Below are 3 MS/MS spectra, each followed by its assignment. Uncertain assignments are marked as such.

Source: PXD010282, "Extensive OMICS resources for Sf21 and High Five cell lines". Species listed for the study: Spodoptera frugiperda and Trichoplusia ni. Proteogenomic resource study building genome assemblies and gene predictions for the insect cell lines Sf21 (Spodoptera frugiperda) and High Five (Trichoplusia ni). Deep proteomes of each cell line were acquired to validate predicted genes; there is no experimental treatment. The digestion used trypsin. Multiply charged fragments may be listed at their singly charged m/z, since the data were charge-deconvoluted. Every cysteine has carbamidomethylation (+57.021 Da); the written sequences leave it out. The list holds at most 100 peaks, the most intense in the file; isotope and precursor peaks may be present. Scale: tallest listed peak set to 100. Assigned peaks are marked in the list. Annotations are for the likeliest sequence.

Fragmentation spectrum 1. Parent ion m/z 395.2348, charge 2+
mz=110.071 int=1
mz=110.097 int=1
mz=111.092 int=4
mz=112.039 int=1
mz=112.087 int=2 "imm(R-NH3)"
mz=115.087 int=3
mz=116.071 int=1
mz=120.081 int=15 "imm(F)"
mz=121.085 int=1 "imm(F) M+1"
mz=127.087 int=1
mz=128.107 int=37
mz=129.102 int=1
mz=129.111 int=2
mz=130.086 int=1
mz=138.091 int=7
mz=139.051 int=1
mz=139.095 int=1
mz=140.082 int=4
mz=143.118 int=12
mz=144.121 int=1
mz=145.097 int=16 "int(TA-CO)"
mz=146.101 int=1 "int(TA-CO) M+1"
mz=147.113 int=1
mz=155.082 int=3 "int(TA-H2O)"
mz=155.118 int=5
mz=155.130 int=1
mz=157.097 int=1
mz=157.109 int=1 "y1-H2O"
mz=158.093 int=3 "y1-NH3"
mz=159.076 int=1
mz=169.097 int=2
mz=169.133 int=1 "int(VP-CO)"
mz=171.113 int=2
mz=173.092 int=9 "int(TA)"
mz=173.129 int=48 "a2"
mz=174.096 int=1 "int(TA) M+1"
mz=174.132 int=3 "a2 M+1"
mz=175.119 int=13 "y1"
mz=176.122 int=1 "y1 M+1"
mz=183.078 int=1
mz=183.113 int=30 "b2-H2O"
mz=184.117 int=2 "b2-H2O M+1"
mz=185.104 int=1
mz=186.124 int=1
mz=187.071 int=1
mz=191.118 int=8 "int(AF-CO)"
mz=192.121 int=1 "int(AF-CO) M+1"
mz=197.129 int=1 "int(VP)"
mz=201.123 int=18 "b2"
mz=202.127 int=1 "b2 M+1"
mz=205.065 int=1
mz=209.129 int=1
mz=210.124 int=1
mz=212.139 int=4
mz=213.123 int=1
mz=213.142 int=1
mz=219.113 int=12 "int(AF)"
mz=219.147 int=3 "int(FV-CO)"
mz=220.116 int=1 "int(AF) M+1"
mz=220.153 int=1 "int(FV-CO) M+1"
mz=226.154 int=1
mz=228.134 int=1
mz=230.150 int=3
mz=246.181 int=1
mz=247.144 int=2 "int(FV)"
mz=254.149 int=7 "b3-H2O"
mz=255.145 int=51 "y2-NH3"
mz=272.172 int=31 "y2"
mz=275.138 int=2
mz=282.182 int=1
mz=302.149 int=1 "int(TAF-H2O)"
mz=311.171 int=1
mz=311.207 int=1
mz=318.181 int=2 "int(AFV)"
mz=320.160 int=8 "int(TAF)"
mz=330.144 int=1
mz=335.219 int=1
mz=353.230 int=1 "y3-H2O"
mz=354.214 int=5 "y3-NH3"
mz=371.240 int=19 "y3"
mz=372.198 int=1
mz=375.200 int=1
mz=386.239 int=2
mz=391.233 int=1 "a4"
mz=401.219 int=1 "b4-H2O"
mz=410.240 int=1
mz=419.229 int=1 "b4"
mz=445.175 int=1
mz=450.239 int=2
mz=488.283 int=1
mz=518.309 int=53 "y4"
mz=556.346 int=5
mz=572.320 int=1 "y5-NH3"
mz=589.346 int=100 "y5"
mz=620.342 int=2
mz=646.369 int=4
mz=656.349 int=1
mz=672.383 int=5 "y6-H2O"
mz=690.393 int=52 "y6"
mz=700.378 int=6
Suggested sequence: VTAFVPR
P(correct): 0.98
Could also be: -

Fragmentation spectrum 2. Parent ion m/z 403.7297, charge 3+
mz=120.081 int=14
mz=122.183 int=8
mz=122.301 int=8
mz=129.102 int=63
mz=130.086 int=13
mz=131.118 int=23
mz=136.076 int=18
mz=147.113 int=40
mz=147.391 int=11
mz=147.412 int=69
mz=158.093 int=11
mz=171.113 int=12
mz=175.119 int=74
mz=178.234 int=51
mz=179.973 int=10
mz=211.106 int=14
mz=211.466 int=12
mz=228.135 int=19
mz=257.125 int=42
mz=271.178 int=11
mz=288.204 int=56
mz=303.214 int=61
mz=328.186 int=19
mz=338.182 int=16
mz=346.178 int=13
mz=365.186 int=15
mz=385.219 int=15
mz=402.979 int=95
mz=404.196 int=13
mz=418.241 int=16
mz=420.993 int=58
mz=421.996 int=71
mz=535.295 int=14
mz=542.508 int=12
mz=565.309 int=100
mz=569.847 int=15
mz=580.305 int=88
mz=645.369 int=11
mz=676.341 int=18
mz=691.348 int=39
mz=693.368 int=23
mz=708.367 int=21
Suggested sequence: unidentified

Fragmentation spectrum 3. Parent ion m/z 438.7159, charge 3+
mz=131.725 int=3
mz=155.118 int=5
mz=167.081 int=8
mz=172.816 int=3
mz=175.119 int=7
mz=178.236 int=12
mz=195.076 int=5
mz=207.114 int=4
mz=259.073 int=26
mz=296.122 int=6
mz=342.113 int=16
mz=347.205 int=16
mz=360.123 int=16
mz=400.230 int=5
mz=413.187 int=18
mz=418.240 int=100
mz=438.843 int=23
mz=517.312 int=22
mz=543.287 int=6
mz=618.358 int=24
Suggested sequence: unidentified